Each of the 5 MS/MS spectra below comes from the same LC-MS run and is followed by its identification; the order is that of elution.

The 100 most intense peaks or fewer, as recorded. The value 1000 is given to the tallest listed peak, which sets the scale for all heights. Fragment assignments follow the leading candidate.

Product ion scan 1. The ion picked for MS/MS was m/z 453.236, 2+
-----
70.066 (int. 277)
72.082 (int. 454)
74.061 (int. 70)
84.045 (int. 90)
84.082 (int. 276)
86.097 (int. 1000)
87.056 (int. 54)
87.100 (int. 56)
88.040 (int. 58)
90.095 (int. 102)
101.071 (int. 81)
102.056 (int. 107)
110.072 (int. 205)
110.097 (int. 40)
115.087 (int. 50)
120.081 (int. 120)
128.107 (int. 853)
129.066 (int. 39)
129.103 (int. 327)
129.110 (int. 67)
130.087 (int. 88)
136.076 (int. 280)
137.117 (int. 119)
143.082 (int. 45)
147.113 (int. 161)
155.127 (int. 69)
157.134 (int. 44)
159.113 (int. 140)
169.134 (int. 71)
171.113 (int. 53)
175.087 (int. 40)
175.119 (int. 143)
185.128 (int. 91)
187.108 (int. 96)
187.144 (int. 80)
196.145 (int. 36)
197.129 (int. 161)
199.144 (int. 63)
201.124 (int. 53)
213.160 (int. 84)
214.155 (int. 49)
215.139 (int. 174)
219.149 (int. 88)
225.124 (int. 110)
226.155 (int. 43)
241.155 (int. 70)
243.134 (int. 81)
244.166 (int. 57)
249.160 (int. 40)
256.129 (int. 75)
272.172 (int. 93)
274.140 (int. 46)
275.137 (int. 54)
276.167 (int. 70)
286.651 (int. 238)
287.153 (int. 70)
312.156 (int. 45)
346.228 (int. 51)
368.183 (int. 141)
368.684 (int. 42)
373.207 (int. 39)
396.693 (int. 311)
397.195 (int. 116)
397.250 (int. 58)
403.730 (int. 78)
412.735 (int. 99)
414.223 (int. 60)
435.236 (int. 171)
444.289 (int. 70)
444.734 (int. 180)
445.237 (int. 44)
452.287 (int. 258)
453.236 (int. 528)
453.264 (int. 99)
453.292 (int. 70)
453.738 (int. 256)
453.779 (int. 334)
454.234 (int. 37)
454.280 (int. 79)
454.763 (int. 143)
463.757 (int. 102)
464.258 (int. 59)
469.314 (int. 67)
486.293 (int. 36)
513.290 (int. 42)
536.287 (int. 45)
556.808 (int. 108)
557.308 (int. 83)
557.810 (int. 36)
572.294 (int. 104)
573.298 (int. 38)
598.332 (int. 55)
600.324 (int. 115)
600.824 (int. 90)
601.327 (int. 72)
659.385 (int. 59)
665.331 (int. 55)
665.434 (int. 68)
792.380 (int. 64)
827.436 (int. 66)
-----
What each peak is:
y1 +R	175.119
y2 +P	272.172
y3 +Y	435.236
y4 +H	572.294
y4(2+)	286.651
y5(2+) +Y	368.183
y6 +G	792.380
y6(2+)	396.693
b2 +IG	171.113
precursor(2+)	453.236
imm. P	70.066
imm. L/I	86.097
imm. H	110.072
imm. Y	136.076
imm. L/I M+1	87.100
y4(2+) M+1	287.153
y5(2+) M+1	368.684
y6(2+) M+1	397.195
precursor(2+) M+1	453.738
y4 M+1	573.298
Candidate sequences:
  IGYHYPR: near certain, 99%
Formula: C43H60N12O10
Cleavages seen: 6 of 6
Protein: Protein peste (pes, B7Z031)
Order not fixed by the main ion series: none

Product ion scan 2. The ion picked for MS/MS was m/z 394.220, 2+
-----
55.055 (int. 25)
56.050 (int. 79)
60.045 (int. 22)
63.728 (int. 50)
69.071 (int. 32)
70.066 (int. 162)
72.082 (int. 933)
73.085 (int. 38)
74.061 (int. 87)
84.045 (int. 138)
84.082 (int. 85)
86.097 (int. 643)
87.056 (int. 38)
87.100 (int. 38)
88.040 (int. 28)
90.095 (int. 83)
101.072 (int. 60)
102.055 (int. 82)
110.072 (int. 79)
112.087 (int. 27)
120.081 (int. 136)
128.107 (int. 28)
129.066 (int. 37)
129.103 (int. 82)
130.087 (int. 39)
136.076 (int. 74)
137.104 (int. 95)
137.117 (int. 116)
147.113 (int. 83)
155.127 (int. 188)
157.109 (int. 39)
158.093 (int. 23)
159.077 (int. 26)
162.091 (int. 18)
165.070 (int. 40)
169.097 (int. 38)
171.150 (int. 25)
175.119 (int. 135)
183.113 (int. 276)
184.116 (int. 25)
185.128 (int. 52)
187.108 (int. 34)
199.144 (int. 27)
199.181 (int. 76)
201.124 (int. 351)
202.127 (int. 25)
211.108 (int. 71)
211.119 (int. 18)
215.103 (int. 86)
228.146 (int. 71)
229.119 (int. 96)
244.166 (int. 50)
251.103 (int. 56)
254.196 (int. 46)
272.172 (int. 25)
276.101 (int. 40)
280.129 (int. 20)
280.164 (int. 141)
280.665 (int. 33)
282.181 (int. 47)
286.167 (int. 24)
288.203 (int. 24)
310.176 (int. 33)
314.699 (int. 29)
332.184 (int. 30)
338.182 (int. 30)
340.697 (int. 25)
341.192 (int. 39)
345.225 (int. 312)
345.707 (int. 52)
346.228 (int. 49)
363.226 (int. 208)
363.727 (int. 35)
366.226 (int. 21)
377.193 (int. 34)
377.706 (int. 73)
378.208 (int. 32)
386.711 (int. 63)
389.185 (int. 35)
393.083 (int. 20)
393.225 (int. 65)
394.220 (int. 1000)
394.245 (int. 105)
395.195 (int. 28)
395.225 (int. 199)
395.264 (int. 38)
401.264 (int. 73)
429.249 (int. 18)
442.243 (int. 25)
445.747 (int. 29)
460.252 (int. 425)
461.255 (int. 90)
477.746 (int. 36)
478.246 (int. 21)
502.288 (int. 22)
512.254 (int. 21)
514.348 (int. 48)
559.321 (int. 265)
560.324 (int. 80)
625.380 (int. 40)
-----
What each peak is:
y1 +R	175.119
y2 +L	288.203
y3 +G	345.225
y4 +D	460.252
y5 +V	559.321
y5(2+)	280.164
b2 +EV	229.119
y1-H2O	157.109
y1-NH3	158.093
y4-H2O	442.243
b2-H2O	211.108
b3-H2O	310.176
a1	102.055
a2	201.124
precursor(2+)	394.220
int VV-CO	171.150
int VD-CO	187.108
int VV	199.144
int VD	215.103
imm. V	72.082
imm. E-H2O	84.045
imm. L/I	86.097
imm. D	88.040
imm. R-NH3	112.087
imm. V M+1	73.085
imm. L/I M+1	87.100
a2 M+1	202.127
y5(2+) M+1	280.665
y3 M+1	346.228
y4 M+1	461.255
y5 M+1	560.324
Candidate sequences:
  EVVDGLR: very likely, 90%
Formula: C33H58N10O12
Cleavages seen: 5 of 6
Protein: Protein male-specific lethal-3 (msl-3, P50536)
Order not fixed by the main ion series: E1-V2

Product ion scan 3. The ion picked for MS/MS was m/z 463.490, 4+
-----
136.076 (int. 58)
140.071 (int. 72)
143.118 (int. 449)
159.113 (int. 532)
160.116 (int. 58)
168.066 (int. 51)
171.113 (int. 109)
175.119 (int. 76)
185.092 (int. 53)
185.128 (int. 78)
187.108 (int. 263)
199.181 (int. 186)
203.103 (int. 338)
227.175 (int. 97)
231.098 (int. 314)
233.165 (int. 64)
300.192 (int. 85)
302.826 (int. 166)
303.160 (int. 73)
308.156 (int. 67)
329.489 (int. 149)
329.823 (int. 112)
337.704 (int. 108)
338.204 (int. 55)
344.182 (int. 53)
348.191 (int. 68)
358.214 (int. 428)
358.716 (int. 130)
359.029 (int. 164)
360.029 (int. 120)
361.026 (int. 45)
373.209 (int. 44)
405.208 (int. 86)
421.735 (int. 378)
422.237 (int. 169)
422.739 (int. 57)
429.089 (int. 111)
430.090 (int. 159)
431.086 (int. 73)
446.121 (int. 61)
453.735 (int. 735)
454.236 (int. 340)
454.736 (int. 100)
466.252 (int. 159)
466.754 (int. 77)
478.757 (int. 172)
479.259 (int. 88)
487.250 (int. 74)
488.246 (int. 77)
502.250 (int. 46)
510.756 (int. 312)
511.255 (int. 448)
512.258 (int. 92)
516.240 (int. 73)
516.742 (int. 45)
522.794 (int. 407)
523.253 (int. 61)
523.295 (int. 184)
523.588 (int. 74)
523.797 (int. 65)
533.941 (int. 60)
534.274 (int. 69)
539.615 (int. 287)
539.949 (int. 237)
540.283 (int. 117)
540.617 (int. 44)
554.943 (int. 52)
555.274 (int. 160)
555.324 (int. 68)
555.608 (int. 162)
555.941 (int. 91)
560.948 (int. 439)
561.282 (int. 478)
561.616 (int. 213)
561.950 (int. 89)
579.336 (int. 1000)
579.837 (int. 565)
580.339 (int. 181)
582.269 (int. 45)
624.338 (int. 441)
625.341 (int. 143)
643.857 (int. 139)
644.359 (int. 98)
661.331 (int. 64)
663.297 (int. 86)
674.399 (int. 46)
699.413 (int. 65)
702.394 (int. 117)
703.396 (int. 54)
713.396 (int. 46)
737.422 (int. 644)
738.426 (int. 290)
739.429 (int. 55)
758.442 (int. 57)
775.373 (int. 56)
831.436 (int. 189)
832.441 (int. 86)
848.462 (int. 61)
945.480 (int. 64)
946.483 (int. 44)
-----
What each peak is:
y1 +R	175.119
y4 +PM(ox)Y	582.269
y6(2+) +AR	405.208
y7(2+) +P	453.735
y7(3+)	302.826
y8(2+) +N	510.756
y12(3+)	523.253
y13(3+) +I	560.948
b2 +GL	171.113
b5 +IRD	555.324
b6 +F	702.394
b7 +E	831.436
b8 +N	945.480
y6-CH4SO(2+)	373.209
y7-CH4SO(2+)	421.735
y8-CH4SO(2+)	478.757
y12-H2O(2+)	775.373
a2	143.118
a6	674.399
imm. Y	136.076
y7(3+) M+1	303.160
y7-CH4SO(2+) M+1	422.237
y7-CH4SO(2+) M+2	422.739
y7(2+) M+1	454.236
y7(2+) M+2	454.736
y8-CH4SO(2+) M+1	479.259
y12(3+) M+1	523.588
y13(3+) M+1	561.282
y13(3+) M+2	561.616
y13(3+) M+3	561.950
b6 M+1	703.396
b7 M+1	832.441
b8 M+1	946.483
Candidate sequences:
  GLIRDFENPARPM(ox)YR: near certain, 99%
Formula: C81H127N25O23S
Cleavages seen: 9 of 14
Protein: Protein ROP (Rop, Q07327)
Order not fixed by the main ion series: G1-L2, R4-D5, A10-R11, P12-Y14

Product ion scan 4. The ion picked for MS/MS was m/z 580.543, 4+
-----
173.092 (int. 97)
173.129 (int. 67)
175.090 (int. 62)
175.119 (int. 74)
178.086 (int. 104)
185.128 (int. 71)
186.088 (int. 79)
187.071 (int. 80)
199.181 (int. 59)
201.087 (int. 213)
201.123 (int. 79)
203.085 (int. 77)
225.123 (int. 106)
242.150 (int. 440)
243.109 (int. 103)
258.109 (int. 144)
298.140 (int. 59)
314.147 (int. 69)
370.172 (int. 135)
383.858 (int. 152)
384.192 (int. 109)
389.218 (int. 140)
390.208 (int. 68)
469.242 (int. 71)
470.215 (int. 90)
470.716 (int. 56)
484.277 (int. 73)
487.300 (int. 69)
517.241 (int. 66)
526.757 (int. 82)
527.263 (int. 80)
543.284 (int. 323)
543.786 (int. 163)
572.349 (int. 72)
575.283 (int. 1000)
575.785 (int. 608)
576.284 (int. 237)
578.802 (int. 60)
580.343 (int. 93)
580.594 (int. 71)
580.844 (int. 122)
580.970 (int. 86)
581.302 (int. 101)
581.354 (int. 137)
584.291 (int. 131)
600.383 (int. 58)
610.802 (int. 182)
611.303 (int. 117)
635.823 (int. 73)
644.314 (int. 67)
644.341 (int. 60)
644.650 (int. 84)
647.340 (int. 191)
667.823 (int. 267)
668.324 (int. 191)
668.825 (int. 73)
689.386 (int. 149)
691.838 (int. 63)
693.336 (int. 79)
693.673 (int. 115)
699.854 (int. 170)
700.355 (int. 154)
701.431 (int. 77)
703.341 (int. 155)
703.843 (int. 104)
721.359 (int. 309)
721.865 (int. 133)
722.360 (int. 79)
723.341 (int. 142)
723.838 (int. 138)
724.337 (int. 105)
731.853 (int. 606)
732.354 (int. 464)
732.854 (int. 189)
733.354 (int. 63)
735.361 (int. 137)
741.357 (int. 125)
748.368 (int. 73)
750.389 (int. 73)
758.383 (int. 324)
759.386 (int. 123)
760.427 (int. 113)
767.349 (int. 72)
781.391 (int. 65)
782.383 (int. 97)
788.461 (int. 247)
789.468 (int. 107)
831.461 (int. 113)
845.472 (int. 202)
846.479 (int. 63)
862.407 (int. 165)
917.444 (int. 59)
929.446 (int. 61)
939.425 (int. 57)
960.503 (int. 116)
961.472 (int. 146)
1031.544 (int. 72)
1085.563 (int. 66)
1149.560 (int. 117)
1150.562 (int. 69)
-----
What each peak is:
y1 +R	175.119
y3 +SQ	390.208
y5 +GH	584.291
y8 +AM(ox)H	939.425
y8(2+)	470.215
y9(2+) +L	526.757
y10 +P	1149.560
y10(2+)	575.283
y10(3+)	383.858
y11(2+) +A	610.802
y12(2+) +N	667.823
y13(2+) +A	703.341
y14(2+) +G	731.853
y15(2+) +V	781.391
y18(2+) +SAN	917.444
y19(3+) +P	644.314
y20(3+) +F	693.336
b2 +LQ	242.150
b3 +F	389.218
b6 +PSA	644.341
b7 +N	758.383
y10-CH4SO	1085.563
y10-CH4SO(2+)	543.284
y11-CH4SO(2+)	578.802
y12-CH4SO(2+)	635.823
y14-CH4SO(2+)	699.854
y14-NH3(2+)	723.341
b2-NH3	225.123
b4-NH3	469.242
b7-NH3	741.357
int LA	185.128
int AN	186.088
int GAN	243.109
int GANA	314.147
int PSAN	370.172
y10(3+) M+1	384.192
y8(2+) M+1	470.716
y9(2+) M+1	527.263
y10-CH4SO(2+) M+1	543.786
y10(2+) M+1	575.785
y10(2+) M+2	576.284
y11(2+) M+1	611.303
y19(3+) M+1	644.650
y12(2+) M+1	668.324
y12(2+) M+2	668.825
y20(3+) M+1	693.673
y14-CH4SO(2+) M+1	700.355
y13(2+) M+1	703.843
y14-NH3(2+) M+1	723.838
y14-NH3(2+) M+2	724.337
y14(2+) M+1	732.354
y14(2+) M+2	732.854
y14(2+) M+3	733.354
b7 M+1	759.386
y10 M+1	1150.562
Candidate sequences:
  LQFPSANVGANAPLAM(ox)HGHSQR: near certain, 99%
Formula: C99H155N33O30S
Cleavages seen: 15 of 21
Protein: Ribosomal protein S6 kinase (S6k, Q94533)
Order not fixed by the main ion series: L1-Q2, S5-A6, A15-H17, G18-H19, S20-Q21

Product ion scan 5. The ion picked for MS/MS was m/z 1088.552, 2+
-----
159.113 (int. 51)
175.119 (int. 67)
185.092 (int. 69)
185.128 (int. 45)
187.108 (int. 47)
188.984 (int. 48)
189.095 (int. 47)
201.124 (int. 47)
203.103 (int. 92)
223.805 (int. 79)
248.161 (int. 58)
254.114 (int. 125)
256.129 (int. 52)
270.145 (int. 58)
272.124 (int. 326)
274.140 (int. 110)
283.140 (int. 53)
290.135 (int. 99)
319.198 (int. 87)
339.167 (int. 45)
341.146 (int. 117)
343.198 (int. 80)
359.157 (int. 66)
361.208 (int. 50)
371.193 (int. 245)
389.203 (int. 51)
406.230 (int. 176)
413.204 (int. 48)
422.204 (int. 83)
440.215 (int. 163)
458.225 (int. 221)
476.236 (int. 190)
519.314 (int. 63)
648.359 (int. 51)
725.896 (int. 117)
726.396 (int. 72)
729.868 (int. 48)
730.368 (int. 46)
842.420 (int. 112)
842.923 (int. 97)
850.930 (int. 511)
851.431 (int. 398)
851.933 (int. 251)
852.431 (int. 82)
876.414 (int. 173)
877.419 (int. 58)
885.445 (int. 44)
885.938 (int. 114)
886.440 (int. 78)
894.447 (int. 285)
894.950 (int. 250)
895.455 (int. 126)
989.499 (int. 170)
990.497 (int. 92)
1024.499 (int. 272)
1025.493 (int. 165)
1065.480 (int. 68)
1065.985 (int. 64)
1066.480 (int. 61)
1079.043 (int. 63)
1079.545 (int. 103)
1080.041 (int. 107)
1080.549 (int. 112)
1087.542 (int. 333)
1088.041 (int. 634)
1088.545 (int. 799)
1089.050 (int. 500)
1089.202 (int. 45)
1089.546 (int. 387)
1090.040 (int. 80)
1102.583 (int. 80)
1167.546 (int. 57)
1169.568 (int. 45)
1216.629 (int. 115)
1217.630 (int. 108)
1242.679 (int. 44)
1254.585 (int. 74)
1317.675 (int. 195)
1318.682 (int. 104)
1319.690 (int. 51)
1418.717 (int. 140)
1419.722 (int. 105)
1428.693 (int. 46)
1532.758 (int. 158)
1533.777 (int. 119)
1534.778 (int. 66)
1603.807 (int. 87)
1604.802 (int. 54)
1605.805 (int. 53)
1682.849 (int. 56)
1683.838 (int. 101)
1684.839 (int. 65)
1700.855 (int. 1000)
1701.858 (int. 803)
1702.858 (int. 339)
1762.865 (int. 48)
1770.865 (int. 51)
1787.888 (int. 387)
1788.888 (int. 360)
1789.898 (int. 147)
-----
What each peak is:
y2 +TK	248.161
y3 +A	319.198
y4 +S	406.230
y5 +I	519.314
y6 +E	648.359
y7 +C(nem)	876.414
y8 +L	989.499
y9 +L	1102.583
y10 +N	1216.629
y11 +T	1317.675
y12 +T	1418.717
y13 +N	1532.758
y14 +A	1603.807
y15 +P	1700.855
y15(2+)	850.930
y16 +S	1787.888
y16(2+)	894.447
b2 +TT	203.103
b3 +S	290.135
b4 +V	389.203
b5 +S	476.236
b16	1770.865
y15-H2O	1682.849
y15-NH3	1683.838
y15-NH3(2+)	842.420
y16-H2O(2+)	885.445
y16-NH3(2+)	885.938
b2-H2O	185.092
b3-H2O	272.124
b4-H2O	371.193
b5-H2O	458.225
a4	361.208
precursor-H2O(2+)	1079.545
precursor(2+)	1088.545
int SV-CO	159.113
int SV	187.108
int IS	201.124
int SPA	256.129
int SVS	274.140
int PAN	283.140
y15-NH3(2+) M+1	842.923
y15(2+) M+1	851.431
y15(2+) M+2	851.933
y15(2+) M+3	852.431
y7 M+1	877.419
y16-NH3(2+) M+1	886.440
y16(2+) M+1	894.950
y16(2+) M+2	895.455
y8 M+1	990.497
precursor-H2O(2+) M+1	1080.041
precursor-H2O(2+) M+2	1080.549
precursor(2+) M+1	1089.050
precursor(2+) M+2	1089.546
precursor(2+) M+3	1090.040
y10 M+1	1217.630
y11 M+1	1318.682
y11 M+2	1319.690
y12 M+1	1419.722
y14 M+1	1604.802
y14 M+2	1605.805
y15-NH3 M+1	1684.839
y15 M+1	1701.858
y15 M+2	1702.858
y16 M+1	1788.888
y16 M+2	1789.898
Candidate sequences:
  TTSVSPANTTNLLC(nem)EISATK: near certain, 99%
Formula: C91H154N24O35S
Cleavages seen: 17 of 19
Protein: GTPase-GDP dissociation stimulator vimar (vimar, A1Z6S7)
Order not fixed by the main ion series: T19-K20

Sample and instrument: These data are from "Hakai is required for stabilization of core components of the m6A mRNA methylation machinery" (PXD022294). Sample species: Drosophila melanogaster. Sample details: strain: S2R+; material: cells; silac mix: Hakai knockdown (heavy) vs lacZ control knockdown (light), forward. The proteins were cleaved with trypsin. Setup: Q Exactive Plus, HCD.